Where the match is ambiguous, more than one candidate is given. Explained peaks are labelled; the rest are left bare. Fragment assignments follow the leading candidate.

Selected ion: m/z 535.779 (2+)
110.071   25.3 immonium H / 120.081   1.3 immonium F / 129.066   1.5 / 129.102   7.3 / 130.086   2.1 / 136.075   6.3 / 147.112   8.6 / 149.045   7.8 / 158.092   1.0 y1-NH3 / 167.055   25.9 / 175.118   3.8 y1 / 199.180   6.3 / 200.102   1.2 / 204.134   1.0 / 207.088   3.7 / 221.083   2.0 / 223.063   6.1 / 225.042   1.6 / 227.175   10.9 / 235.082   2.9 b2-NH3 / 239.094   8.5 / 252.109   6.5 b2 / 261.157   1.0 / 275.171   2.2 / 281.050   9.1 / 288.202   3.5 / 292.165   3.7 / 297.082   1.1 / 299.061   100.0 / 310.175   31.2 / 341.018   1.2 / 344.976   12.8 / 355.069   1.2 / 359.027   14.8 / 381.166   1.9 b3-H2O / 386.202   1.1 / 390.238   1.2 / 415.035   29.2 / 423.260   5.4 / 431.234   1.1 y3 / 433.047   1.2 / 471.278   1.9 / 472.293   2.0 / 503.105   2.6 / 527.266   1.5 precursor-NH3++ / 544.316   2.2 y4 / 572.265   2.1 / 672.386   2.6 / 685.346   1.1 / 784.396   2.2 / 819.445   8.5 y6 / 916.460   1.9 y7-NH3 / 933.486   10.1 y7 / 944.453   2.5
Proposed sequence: HNFQLQQR [0.90]
Modified residues: none | Molecular formula: C46H71N17O13 | Monoisotopic mass: 1069.5417 Da | Explained intensity: 17% | Cleavages seen: 5 of 7 | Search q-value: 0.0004

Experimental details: Digestion was done with trypsin. Spectra from Q Exactive, fragmentation method HCD.